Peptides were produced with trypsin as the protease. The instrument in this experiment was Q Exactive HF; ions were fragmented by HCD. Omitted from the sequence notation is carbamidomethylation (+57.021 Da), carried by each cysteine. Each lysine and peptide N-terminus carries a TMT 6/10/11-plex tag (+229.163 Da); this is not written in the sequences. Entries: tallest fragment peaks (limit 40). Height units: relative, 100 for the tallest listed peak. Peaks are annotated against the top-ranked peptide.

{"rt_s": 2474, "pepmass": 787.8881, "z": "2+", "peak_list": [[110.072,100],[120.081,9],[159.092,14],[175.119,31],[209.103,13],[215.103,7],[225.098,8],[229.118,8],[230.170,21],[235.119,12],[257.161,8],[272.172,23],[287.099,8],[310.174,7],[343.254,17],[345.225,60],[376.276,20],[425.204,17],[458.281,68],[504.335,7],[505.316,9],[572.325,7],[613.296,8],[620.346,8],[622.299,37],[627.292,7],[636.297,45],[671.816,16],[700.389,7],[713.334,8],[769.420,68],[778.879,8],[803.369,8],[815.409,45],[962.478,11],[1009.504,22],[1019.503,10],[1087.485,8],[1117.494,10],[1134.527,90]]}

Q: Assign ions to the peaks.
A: 110.072 (immonium H), 120.081 (immonium F), 209.103 (internal HA), 230.170 (cleaved tag), 343.254 (b1), 458.281 (b2), 572.325 (b3), 613.296 (y6), 627.292 (b9-H2O(2+)), 636.297 (b9(2+)), 671.816 (b10(2+)), 700.389 (b4), 713.334 (b11-H2O(2+)), 778.879 (precursor-H2O(2+)), 815.409 (b5), 962.478 (b6), 1019.503 (b7), 1117.494 (y10), 1134.527 (b8)

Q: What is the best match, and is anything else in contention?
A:
- LDNQDFGDHATL | 99%

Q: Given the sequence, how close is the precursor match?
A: The theoretical m/z is 787.8860, which gives an error of +2.6 ppm.

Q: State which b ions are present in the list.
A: b1, b2, b3, b4, b5, b6, b7, b8, b9 and b10.

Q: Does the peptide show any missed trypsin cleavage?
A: No missed sites.